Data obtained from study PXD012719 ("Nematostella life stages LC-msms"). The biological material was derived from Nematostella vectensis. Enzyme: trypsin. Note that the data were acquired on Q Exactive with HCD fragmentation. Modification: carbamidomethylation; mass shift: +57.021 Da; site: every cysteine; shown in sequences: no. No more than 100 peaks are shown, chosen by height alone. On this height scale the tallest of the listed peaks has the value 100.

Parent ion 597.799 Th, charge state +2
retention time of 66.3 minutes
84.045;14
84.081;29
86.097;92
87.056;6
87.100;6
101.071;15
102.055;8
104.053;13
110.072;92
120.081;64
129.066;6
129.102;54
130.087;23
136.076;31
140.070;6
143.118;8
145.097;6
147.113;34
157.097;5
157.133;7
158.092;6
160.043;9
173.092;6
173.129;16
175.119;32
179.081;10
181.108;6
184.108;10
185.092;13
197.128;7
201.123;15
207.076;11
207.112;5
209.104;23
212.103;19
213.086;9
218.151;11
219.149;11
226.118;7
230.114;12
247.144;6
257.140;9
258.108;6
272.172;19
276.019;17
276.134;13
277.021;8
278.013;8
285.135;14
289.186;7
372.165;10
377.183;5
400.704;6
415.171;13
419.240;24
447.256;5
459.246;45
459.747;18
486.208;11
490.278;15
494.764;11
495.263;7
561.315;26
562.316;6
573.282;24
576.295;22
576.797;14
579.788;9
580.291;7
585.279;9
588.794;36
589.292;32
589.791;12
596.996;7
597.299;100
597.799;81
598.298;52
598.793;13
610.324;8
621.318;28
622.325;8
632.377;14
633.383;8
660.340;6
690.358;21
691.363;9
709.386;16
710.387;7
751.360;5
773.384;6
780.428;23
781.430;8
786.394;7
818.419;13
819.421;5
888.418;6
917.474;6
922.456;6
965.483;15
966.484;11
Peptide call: QTFQEAAPFR
Confidence: 99%
Elemental formula: C54H79N15O16; Backbone bonds with an ion: 7 of 9; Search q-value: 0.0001; Protein's organism: Nematostella vectensis
Assigned peaks: 84.045 (immonium E-H2O), 101.071 (a(1)), 102.055 (immonium E), 120.081 (immonium F), 158.092 (y(1)-NH3), 175.119 (y(1)), 212.103 (b(2)-H2O), 213.086 (b(2)-NH3), 230.114 (b(2)), 377.183 (b(3)), 400.704 (y(7)-H2O++), 419.240 (y(3)), 490.278 (y(4)), 561.315 (y(5)), 562.316 (y(5) isotope), 588.794 (parent-H2O++), 589.292 (parent-H2O++ isotope), 589.791 (parent-H2O++ 2nd isotope), 597.799 (parent++), 598.298 (parent++ isotope), 690.358 (y(6)), 691.363 (y(6) isotope), 818.419 (y(7)), 819.421 (y(7) isotope), 965.483 (y(8)), 966.484 (y(8) isotope)